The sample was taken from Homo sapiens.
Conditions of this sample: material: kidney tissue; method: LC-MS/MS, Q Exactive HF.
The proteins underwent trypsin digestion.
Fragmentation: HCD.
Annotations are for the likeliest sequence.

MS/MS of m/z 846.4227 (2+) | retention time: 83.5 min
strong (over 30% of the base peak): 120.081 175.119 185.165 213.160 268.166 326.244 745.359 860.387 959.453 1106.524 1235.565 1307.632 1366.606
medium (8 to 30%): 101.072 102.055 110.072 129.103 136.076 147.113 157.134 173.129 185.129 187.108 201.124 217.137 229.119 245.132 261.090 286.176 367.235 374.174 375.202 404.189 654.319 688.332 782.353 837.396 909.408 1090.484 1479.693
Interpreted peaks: Imm-Q = 101.072, Imm-E = 102.055, Imm-F = 120.081, y1 = 175.119, a2 = 185.165, b2 = 213.160, int(LM-CO) = 217.137, int(LM) = 245.132, int(ME) = 261.090, b3 = 326.244, int(LME) = 374.174, y3 = 404.189, y6 = 688.332, y7 = 745.359, y8 = 860.387, y9 = 959.453, y10 = 1106.524, y11 = 1235.565, y12 = 1366.606, y13 = 1479.693
Sequence: VLLMEFVDGGQVNDR (very high)
Calculated monoisotopic mass: 1690.8349 Da; Bonds covered: 10 of 14; Protein: AarF domain-containing protein kinase 1 (ADCK1, Q86TW2); Protein positions: 267-281; Measured neutral mass: 1690.831 Da